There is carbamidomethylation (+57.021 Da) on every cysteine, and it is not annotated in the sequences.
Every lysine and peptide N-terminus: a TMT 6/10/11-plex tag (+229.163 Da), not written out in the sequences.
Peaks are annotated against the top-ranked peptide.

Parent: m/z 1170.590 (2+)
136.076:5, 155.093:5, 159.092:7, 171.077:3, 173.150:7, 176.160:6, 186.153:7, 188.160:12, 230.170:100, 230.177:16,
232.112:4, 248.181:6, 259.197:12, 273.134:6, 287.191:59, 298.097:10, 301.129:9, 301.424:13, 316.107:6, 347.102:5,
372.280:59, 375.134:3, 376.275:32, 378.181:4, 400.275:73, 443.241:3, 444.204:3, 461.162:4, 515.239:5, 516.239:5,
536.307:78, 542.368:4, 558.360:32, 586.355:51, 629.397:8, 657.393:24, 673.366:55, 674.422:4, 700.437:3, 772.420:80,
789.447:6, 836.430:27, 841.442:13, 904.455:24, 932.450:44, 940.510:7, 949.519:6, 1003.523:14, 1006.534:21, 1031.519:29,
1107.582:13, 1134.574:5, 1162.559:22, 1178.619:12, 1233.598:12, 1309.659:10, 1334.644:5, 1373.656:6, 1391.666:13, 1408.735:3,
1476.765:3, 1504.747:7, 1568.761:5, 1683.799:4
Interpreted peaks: 230.170 cleaved tag; 772.420 b5; 536.307 y2; 400.275 b2; 372.280 a2; 287.191 b1; 673.366 y3; 586.355 b3; 932.450 b6; 376.275 y1; 558.360 a3; 1031.519 b7; 836.430 y4; 904.455 a6; 657.393 b4; 1162.559 b8; 1006.534 y6; 1003.523 a7; 1391.666 b11; 1107.582 y7; 1178.619 y8; 259.197 a1; 1233.598 b9; 1309.659 y9; 298.097 internal HC; 301.129 internal YH; 629.397 a4; 159.092 immonium W; 1504.747 b12; 1373.656 b11-H2O; 273.134 internal YH-CO; 949.519 y5; 1334.644 b10; 136.076 immonium Y; 1568.761 y11; 347.102 internal ADC; 461.162 internal YHC; 1683.799 y12; 1408.735 y10; 1476.765 a12; 375.134 internal DCV
Peptide call: GLWADCVMATGLYHCK 99%
Mods: only the fixed ones
Chemical formula: C98[13C]8H164N24[15N]2O27S3
Theoretical neutral mass: 2339.1630 Da
Matched intensity: 87%
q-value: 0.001
From protein: Claudin-11 (Cldn11, Q60771)
Location: 51-66
Neutral mass: 2339.165 Da

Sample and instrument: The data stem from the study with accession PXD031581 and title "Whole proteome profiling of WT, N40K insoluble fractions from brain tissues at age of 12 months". The sample derives from Mus musculus. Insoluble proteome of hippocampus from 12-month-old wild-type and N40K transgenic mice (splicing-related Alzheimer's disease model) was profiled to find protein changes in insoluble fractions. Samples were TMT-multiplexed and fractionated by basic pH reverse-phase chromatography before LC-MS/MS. Sample conditions: run type: fraction series; material: hippocampus; time: 12 months of age; extract: RIPA-insoluble fraction (8 M urea, 2% SDS); tmt mix: wild type and N40K transgenic; fraction: 30. Peptides were produced with trypsin as the protease. Spectra were acquired by HCD fragmentation; the instrument was Q Exactive HF.